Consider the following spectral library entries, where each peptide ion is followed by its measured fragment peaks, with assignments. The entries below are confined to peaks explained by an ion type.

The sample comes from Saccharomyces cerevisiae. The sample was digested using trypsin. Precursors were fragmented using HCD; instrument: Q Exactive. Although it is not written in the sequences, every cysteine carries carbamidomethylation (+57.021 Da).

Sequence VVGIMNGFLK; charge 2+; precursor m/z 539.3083
84.0810;0.070 [imm. K-NH3]
86.0967;0.654 [imm. L/I]
104.0531;0.099 [imm. M]
120.0807;0.172 [imm. F]
129.1020;0.116 [y1-H2O]
130.0860;0.055 [y1-NH3]
147.1122;0.077 [y1]
171.1487;1.000 [a2]
199.1436;0.304 [b2]
242.1857;0.023 [y2-H2O]
256.1649;0.119 [b3]
260.1964;0.064 [y2]
303.1100;0.021 [int(MNG)]
319.1395;0.058 [int(NGF)]
407.2611;0.025 [y3]
450.1766;0.017 [int(MNGF)]
464.2854;0.076 [y4]
578.3300;0.084 [y5]
709.3710;0.182 [y6]
822.4470;0.022 [y7]
879.4717;0.415 [y8]
978.5480;0.020 [y9]
Chance of being right: 99%

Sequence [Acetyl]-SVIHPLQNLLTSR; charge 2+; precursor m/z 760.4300
110.0714;0.664 [imm. H]
158.0939;0.010 [y1-NH3]
175.1176;0.031 [y1]
183.1499;0.015 [int(PL-CO)]
211.1065;0.163 [b2-H2O]
211.1439;0.011 [int(PL)]
223.1551;0.018 [int(IH-CO)]
229.1184;0.087 [b2]
235.1195;0.043 [int(HP)]
251.1511;0.042 [int(IH)]
314.2040;0.052 [a3]
342.2026;0.108 [b3]
363.1962;0.032 [y3]
451.2640;0.041 [a4]
476.2826;0.019 [y4]
479.2643;0.181 [b4]
521.3038;0.046 [y9^2]
580.8309;0.152 [y10-H2O^2]
589.3693;0.011 [y5]
589.8308;0.076 [y10^2]
590.3320;0.078 [y10^2 isotope]
703.4025;0.017 [y6]
751.9085;0.014 [precursor-NH3^2]
831.4635;0.048 [y7]
944.5573;0.068 [y8]
1023.6005;0.013 [y9-H2O]
1024.5642;0.047 [y9-NH3]
1041.6086;1.000 [y9]
1160.6490;0.011 [y10-H2O]
1178.6443;0.153 [y10]
1291.7245;0.012 [y11]
Chance of being right: 99%

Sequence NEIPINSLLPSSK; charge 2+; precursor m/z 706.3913
102.0553;0.133 [imm. E]
129.1020;0.131 [y1-H2O]
130.0857;0.056 [y1-NH3]
147.1124;0.117 [y1]
173.1280;0.142 [int(SL-CO)]
183.1492;0.171 [int(IP-CO)]
201.1222;0.197 [int(SL)]
211.1428;0.047 [int(IP)]
216.0976;0.409 [a2]
226.0824;0.214 [b2-H2O]
227.0657;0.035 [b2-NH3]
234.1442;0.031 [y2]
244.0918;1.000 [b2]
315.1640;0.041 [int(INS)]
325.1863;0.206 [int(PIN)]
339.1662;0.032 [b3-H2O]
340.1488;0.054 [b3-NH3]
357.1751;0.490 [b3]
418.2278;0.451 [y4]
423.2342;0.224 [y8^2]
525.2995;0.129 [int(PINSL)]
528.3098;0.112 [y10^2]
531.3141;0.133 [y5]
638.3819;0.166 [int(PINSLL)]
644.3931;0.036 [y6]
845.4716;0.062 [y8]
1055.6053;0.661 [y10]
Chance of being right: 99%

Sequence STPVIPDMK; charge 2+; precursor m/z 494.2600
70.0657;0.621 [imm. P]
72.0814;0.398 [imm. V]
74.0608;0.115 [imm. T]
84.0811;0.299 [imm. K-NH3]
86.0964;1.000 [imm. L/I]
88.0397;0.044 [imm. D]
104.0533;0.124 [imm. M]
129.1017;0.401 [y1-H2O]
130.0857;0.222 [y1-NH3]
147.1126;0.343 [y1]
161.0923;0.169 [a2]
189.0862;0.145 [b2]
258.1425;0.049 [a3]
260.1408;0.049 [y2-H2O]
278.1515;0.416 [y2]
286.1384;0.054 [b3]
310.2101;0.153 [int(PVI)]
326.1685;0.052 [int(IPD)]
344.1269;0.041 [int(PDM)]
393.1790;0.027 [y3]
400.2240;0.159 [y7^2]
490.2281;0.306 [y4]
522.2874;0.067 [int(PVIPD)]
603.3181;0.154 [y5]
702.3772;0.065 [y6]
799.4427;0.063 [y7]
Chance of being right: 99%